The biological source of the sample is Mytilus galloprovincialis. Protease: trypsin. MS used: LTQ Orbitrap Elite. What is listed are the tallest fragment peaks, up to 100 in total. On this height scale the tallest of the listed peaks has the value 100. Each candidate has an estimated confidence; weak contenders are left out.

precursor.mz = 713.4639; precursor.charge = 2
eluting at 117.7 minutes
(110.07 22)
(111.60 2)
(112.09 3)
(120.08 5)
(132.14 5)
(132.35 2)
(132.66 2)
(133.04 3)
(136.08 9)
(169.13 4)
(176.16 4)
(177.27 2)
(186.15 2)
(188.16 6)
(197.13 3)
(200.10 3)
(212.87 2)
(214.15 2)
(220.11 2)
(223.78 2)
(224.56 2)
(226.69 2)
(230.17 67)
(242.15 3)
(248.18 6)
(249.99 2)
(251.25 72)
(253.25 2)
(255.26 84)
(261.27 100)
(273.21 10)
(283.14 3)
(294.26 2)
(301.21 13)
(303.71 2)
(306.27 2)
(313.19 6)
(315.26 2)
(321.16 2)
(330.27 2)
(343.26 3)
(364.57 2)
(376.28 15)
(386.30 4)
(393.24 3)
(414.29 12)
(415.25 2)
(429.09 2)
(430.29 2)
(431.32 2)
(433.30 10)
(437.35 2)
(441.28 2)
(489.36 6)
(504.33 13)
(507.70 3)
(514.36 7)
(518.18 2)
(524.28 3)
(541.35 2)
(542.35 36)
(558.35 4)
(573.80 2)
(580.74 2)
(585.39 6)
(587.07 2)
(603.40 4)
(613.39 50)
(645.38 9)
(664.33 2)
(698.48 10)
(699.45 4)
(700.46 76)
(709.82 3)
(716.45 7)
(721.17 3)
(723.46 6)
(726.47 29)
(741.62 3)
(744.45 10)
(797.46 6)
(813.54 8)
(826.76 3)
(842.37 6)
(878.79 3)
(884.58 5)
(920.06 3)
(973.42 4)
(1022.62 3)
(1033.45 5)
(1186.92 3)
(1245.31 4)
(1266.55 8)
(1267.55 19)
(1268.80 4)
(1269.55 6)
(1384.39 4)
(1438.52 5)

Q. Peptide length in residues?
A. 10 residues in total.

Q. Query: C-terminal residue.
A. That is lysine (K).

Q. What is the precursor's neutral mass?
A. Applying (m/z − 1.00728) × 2 yields 1424.913 Da.

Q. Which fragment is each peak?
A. 230.17 tag ion; 273.21 a1; 301.21 b1; 313.19 int(LQA); 376.28 y1; 386.30 a2; 414.29 b2; 433.30 y2; 504.33 y3; 514.36 a3; 542.35 b3; 585.39 y4-H2O; 603.40 y4; 613.39 b4; 698.48 a5; 700.46 y5; 726.47 b5; 813.54 y6; 884.58 y7

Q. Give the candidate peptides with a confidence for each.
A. (tmt)-ALQAIPVAGK(tmt)
Match confidence: confident

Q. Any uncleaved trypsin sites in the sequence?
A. Missed sites: 0.

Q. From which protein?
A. Protein phosphatase 1 regulatory subunit 37 (MGAL_10B031151, A0A8B6E2Q1), residues 1041 to 1050.